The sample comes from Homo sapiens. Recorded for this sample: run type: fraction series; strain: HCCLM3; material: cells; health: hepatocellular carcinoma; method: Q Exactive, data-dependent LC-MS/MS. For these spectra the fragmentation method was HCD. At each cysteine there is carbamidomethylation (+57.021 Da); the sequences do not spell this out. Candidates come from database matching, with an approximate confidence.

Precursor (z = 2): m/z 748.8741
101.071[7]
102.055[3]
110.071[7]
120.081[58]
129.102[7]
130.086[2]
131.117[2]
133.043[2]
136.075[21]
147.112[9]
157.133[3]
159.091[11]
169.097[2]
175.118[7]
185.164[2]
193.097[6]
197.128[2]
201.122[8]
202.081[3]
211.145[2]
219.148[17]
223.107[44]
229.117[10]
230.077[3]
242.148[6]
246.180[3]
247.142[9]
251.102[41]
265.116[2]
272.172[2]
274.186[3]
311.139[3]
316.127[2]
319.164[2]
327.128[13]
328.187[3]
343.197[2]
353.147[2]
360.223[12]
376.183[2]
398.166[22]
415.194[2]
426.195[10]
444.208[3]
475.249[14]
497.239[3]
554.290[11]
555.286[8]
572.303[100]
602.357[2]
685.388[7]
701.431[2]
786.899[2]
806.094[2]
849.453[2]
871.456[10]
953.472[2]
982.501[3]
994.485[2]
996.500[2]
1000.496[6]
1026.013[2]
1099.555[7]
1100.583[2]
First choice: SYFVEWIPN(deam)NVK
Certainty: 95%
Other candidates: -
Theoretical neutral mass: 1495.7347 Da
Precursor mass error: -0.7 ppm
Explained intensity: 81%
Order not shown by the fragments: S1-Y2
Peak labels:
101.071[7] "n/a"
102.055[3] "imm(E)"
110.071[7] "n/a"
120.081[58] "imm(F)"
129.102[7] "y1-H2O"
130.086[2] "y1-NH3"
131.117[2] "n/a"
133.043[2] "n/a"
136.075[21] "imm(Y)"
147.112[9] "y1"
157.133[3] "n/a"
159.091[11] "imm(W)"
169.097[2] "n/a"
175.118[7] "n/a"
185.164[2] "n/a"
193.097[6] "n/a"
197.128[2] "n/a"
201.122[8] "internal-VE-CO"
202.081[3] "internal-N(deam)N-CO"
211.145[2] "internal-IP"
219.148[17] "internal-FV-CO"
223.107[44] "a2"
229.117[10] "internal-VE"
230.077[3] "internal-N(deam)N"
242.148[6] "n/a"
246.180[3] "y2"
247.142[9] "internal-FV"
251.102[41] "b2"
265.116[2] "n/a"
272.172[2] "n/a"
274.186[3] "n/a"
311.139[3] "internal-YF"
316.127[2] "internal-EW"
319.164[2] "n/a"
327.128[13] "internal-PN(deam)N"
328.187[3] "n/a"
343.197[2] "y6++"
353.147[2] "n/a"
360.223[12] "y3"
376.183[2] "internal-FVE"
398.166[22] "b3"
415.194[2] "internal-VEW"
426.195[10] "internal-PN(deam)NV"
444.208[3] "n/a"
475.249[14] "y4"
497.239[3] "b4"
554.290[11] "n/a"
555.286[8] "n/a"
572.303[100] "y5"
602.357[2] "n/a"
685.388[7] "y6"
701.431[2] "n/a"
786.899[2] "n/a"
806.094[2] "n/a"
849.453[2] "n/a"
871.456[10] "y7"
953.472[2] "n/a"
982.501[3] "y8-H2O"
994.485[2] "n/a"
996.500[2] "n/a"
1000.496[6] "y8"
1026.013[2] "n/a"
1099.555[7] "n/a"
1100.583[2] "n/a"